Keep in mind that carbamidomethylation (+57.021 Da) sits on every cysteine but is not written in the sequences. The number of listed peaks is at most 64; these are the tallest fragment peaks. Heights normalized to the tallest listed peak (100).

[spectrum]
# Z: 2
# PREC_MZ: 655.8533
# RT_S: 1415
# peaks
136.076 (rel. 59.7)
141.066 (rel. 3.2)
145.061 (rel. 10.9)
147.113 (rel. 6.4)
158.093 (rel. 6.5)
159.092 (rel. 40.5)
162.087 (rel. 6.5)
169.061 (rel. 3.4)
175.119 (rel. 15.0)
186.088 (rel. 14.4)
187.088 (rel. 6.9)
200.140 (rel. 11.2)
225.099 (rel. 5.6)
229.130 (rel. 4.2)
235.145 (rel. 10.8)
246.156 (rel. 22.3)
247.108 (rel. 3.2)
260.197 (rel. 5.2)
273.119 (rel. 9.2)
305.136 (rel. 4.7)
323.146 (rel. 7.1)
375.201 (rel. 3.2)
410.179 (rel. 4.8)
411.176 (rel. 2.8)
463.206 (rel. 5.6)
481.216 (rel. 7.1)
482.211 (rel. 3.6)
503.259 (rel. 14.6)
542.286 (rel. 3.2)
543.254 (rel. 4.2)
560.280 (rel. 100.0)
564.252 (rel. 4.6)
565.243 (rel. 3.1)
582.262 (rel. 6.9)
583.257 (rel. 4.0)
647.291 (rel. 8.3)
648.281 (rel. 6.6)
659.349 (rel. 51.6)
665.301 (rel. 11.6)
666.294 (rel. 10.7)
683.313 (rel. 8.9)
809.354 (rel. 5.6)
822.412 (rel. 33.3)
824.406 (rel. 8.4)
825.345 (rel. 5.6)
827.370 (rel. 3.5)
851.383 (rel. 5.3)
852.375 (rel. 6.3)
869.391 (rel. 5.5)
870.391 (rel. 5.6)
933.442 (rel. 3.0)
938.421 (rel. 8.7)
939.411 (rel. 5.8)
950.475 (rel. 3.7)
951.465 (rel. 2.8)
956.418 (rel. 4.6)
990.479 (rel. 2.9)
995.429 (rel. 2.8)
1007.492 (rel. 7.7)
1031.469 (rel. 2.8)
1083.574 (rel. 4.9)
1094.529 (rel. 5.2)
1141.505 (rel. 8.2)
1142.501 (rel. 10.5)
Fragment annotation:
y1: 147.113
y2: 260.197
y9: 1083.574
y9++: 542.286
b7: 825.345
b8: 938.421
b5-NH3: 564.252
a2: 200.140
Peptide: NISHEDEIILK - fairly high
PTMs: none
Molecular formula: C57H95N15O20
Calculated mass: 1309.6878 Da
Mass error: +3.3 ppm
Precursor neutral mass: 1309.692 Da
Probable co-eluting peptide: NAHSATTWSGQYVGGAEAR (3+, m/z 654.98): y1 175.119, b2 186.088, y2 246.156, b3 323.146, y3 375.201, b4 410.179, b5 481.216, y5 503.259, y6 560.280, b6 582.262, y7 659.349, b7 683.313, y8 822.412, b8 869.391, y9 950.475, b9 956.418, y10 1007.492, y11 1094.529, b11 1141.505

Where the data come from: Experimental condition: organism: Plasmodium falciparum; strain: NF54; extract: streptavidin pull-down of biotinylated proteins; method: nanoLC-MS/MS Orbitrap Exploris 480 DDA positive mode. Digestion was done with trypsin. Precursor fragmentation: HCD.